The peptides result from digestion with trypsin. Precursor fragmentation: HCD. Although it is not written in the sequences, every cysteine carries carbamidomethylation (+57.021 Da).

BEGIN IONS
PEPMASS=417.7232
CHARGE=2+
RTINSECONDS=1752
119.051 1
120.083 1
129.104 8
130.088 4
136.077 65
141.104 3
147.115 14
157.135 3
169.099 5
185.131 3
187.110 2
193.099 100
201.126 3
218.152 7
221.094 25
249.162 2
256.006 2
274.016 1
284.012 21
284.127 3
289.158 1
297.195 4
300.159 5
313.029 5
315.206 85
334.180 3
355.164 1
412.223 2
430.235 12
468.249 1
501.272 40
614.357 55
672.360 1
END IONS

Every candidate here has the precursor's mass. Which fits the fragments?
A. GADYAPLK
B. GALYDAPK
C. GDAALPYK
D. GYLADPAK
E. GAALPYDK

GYLADPAK, option D. The b and y ion matches total 1 for A, 3 for B, 1 for C, 8 for D and 1 for E.

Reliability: 99%
Peak labels:
y1-H2O 129.104
y1-NH3 130.088
imm Y 136.077
internal PA-CO 141.104
y1 147.115
internal LA-CO 157.135
internal PA 169.099
internal LA 185.131
a2 193.099
y2-NH3 201.126
y2 218.152
b2 221.094
internal ADP 284.127
y3-H2O 297.195
internal LAD 300.159
y3 315.206
b3 334.180
internal ADPA 355.164
y4-H2O 412.223
y4 430.235
y5 501.272
y6 614.357